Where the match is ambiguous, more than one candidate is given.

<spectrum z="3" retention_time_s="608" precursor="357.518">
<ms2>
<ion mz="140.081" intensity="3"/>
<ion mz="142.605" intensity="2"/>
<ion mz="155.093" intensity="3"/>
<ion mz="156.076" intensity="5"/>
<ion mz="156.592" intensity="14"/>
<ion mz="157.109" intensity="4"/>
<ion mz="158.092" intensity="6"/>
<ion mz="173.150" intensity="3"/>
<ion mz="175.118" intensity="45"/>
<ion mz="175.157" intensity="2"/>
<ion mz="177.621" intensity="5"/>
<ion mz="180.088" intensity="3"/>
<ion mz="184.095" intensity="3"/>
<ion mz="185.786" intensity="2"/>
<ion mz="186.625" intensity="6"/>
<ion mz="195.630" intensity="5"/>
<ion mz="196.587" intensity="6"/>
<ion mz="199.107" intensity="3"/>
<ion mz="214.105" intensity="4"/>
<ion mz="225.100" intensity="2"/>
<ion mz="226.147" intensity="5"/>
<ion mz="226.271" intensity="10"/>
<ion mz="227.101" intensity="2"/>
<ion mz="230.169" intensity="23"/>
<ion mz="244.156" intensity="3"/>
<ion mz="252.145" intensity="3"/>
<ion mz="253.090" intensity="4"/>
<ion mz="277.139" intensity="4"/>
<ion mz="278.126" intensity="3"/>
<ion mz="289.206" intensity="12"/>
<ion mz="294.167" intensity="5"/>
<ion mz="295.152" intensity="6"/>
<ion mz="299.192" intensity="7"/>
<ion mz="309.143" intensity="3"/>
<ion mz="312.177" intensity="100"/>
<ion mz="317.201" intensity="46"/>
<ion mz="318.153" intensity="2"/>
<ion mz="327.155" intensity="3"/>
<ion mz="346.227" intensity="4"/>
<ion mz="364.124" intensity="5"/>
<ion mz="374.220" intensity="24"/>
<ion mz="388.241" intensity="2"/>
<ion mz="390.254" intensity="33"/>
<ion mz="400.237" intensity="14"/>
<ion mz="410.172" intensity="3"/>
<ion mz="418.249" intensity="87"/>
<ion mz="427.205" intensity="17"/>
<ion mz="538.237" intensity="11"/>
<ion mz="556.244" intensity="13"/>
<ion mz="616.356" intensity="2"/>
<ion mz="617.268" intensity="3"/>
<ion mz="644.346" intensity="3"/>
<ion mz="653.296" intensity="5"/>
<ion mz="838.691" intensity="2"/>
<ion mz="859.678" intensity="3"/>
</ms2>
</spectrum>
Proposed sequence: [TMT6plex]-STPEDHR
Conf.: 0.99
Theoretical neutral mass: 1069.5355 Da
Share of listed intensity explained: 78%
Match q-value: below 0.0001
Protein: Protein Jade-3 (JADE3, Q92613)
Protein positions: 548-554
Explained peaks:
156.592,y2++
157.109,y1-H2O+
158.092,y1-NH3+
175.118,y1+
199.107,TP internal
214.105,y3++
227.101,PE internal
230.169,intact tag
253.090,DH internal
289.206,a1+
294.167,y2-H2O+
295.152,y2-NH3+
312.177,y2+
317.201,b1+
318.153,y5-H2O++
327.155,y5++
390.254,a2+
400.237,b2-H2O+
410.172,y3-NH3+
418.249,b2+
427.205,y3+
538.237,y4-H2O+
556.244,y4+
644.346,b4+
653.296,y5+

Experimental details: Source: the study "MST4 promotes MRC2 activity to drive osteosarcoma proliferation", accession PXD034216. Origin (species): Homo sapiens. Sample conditions: strain: SaOS-2; material: osteosarcoma cells; tmt mix: MST4 overexpression and empty vector control, three replicates each. The protease here was trypsin. Fragmentation was carried out by HCD, with Orbitrap Fusion as the instrument.